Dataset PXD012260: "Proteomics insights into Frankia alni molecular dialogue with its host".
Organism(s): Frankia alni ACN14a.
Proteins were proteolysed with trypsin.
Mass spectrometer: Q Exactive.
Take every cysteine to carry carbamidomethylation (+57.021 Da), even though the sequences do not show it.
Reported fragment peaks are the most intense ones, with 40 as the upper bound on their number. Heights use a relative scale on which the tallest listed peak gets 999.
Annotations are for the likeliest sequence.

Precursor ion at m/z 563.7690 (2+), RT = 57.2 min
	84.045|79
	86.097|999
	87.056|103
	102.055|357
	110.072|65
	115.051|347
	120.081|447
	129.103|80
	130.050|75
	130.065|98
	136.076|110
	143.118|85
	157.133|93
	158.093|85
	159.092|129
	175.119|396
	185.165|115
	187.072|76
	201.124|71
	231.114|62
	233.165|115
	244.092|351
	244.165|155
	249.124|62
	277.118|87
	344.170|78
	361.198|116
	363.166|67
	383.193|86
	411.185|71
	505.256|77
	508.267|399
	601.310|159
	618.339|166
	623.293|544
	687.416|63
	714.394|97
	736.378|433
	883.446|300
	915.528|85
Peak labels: 175.12 -> y1 +R | 361.20 -> y2 +W | 508.27 -> y3 +F | 623.29 -> y4 +D | 736.38 -> y5 +L | 883.45 -> y6 +F | 115.05 -> b2 +GG | 244.09 -> b3 +E | 158.09 -> y1-NH3 | 344.17 -> y2-NH3 | 87.06 -> a2 | 187.07 -> int GE | 249.12 -> int EF-CO | 277.12 -> int EF | 84.05 -> immonium E-H2O | 86.10 -> immonium L/I | 102.06 -> immonium E | 120.08 -> immonium F | 159.09 -> immonium W
Matches: {"GGEFLDFWR": "confident, 99%"}
Formula: C54H71N13O14 | Monoisotopic mass: 1125.5243 Da | Precursor mass error: -0.8 ppm | Share of listed intensity explained: 73% | Cleavages seen: 7 of 8 | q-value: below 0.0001 | From protein: Pyridoxamine 5'-phosphate oxidase N-terminal domain-containing protein (FRAAL1971, Q0RPB2) | Organism: Frankia alni | Observed mass: 1125.523 Da | Order taken from the database: none